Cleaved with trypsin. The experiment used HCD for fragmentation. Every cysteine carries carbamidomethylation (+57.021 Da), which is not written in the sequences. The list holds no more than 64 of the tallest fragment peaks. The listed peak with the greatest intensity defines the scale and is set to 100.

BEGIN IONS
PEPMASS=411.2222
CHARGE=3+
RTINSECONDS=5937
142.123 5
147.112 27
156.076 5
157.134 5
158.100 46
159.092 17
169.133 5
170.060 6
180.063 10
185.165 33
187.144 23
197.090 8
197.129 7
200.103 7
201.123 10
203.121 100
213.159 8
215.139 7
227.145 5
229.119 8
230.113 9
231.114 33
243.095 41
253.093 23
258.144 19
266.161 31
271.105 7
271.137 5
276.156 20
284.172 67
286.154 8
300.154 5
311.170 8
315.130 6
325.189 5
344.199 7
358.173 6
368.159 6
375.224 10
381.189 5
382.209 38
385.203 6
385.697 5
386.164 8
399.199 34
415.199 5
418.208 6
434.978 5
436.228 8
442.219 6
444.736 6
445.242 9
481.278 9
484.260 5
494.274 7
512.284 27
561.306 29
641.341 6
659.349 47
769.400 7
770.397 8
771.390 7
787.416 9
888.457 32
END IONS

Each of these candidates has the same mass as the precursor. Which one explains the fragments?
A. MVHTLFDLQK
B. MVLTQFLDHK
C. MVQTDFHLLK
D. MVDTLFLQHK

(B)

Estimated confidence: 99%
Fragment assignments: y1 147.112, int VL-28 185.165, int LT-28 187.144, int LT-18 197.129, y3^2 200.103, int LD-28 201.123, a2 203.121, int VL 213.159, int LT 215.139, int LD 229.119, int TQ 230.113, b2 231.114, int DH 253.093, y2-18 266.161, y2 284.172, b3 344.199, y3-18 381.189, y6-18^2 385.203, y6-17^2 385.697, y3 399.199, y7^2 444.736, b4 445.242, y4-18 494.274, y4 512.284, y5-18 641.341, y5 659.349, y6-18 769.400, y6-17 770.397, y6 787.416, y7 888.457